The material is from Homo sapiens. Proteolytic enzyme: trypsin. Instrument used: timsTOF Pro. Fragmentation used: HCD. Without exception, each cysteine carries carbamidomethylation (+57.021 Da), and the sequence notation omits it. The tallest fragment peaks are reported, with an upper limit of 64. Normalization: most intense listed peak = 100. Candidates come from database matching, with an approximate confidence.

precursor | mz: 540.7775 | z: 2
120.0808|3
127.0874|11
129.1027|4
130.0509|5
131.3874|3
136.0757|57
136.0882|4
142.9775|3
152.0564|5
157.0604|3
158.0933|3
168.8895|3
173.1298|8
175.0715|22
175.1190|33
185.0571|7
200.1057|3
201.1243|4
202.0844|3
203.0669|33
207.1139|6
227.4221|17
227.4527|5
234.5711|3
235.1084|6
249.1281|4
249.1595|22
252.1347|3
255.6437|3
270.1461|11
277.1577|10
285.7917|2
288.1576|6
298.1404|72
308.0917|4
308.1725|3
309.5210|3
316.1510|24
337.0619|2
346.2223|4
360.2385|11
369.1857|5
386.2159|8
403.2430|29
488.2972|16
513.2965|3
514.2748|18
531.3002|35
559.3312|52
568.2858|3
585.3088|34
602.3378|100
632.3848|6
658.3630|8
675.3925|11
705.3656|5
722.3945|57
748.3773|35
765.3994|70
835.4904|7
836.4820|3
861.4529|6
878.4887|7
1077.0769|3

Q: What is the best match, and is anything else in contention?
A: DSLYAQGK[Carbamyl]R (fairly high, 90%)

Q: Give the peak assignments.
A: y1 at 175.1190 | y2 at 346.2223 | y3 at 403.2430 | y4 at 531.3002 | y5 at 602.3378 | y6 at 765.3994 | y7 at 878.4887 | b2 at 203.0669 | b3 at 316.1510 | y1-NH3 at 158.0933 | y3-NH3 at 386.2159 | y4-NH3 at 514.2748 | y5-NH3 at 585.3088 | y6-NH3 at 748.3773 | y7-NH3 at 861.4529 | b2-H2O at 185.0571 | b3-H2O at 298.1404 | a2 at 175.0715 | a3 at 288.1576 | int(SL-CO) at 173.1298 | int(SL) at 201.1243 | int(YA-CO) at 207.1139 | int(YA) at 235.1084 | int(LY-CO) at 249.1595 | int(LY) at 277.1577 | immonium Y at 136.0757

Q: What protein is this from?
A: Large ribosomal subunit protein eL42 (RPL36A, P83881), residues 31 to 39.

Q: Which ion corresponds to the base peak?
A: It is y5 at m/z 602.3378: the last 5 residues (AQGKR), charge 1+.

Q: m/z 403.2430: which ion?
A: The signal at m/z 403.2430 corresponds to y3, namely the last 3 residues (GKR), charge 1+.

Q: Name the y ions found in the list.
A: y1, y2, y3, y4, y5, y6 and y7.